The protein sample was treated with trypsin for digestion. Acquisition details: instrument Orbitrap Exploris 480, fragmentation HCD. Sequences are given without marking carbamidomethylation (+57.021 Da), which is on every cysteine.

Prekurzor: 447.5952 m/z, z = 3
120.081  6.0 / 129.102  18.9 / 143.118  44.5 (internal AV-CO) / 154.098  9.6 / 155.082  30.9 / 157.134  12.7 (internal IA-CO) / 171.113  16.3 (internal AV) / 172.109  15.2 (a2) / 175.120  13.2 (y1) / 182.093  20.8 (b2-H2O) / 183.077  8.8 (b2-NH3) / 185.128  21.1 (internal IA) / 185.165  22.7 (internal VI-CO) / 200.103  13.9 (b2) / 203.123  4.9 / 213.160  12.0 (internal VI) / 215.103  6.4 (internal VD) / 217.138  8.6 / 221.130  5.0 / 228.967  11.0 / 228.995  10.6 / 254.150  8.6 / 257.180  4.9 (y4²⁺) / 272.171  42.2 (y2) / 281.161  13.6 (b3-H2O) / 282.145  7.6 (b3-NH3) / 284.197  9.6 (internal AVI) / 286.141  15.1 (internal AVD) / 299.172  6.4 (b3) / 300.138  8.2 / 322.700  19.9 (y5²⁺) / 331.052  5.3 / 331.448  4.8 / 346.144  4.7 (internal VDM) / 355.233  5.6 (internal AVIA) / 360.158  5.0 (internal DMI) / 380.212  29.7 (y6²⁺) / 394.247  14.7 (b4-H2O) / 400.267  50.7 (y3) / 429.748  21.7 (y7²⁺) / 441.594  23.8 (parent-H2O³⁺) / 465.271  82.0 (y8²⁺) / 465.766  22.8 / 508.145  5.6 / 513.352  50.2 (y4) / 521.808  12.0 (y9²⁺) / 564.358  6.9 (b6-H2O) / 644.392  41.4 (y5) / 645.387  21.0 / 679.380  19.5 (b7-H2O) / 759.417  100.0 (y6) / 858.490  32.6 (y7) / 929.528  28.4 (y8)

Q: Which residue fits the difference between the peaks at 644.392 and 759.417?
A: A gap of 115.025 fits aspartate (D), residue mass 115.027.

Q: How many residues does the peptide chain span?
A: 12 residues.

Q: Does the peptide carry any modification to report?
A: Modifications to report: none.

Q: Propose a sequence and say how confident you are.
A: QAVIAVDMIKPR (almost certain, 99%)

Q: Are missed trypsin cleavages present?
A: Missed sites: 0.

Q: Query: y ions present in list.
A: y1, y2, y3, y4, y5, y6, y7, y8 and y9.

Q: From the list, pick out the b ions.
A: b2 and b3.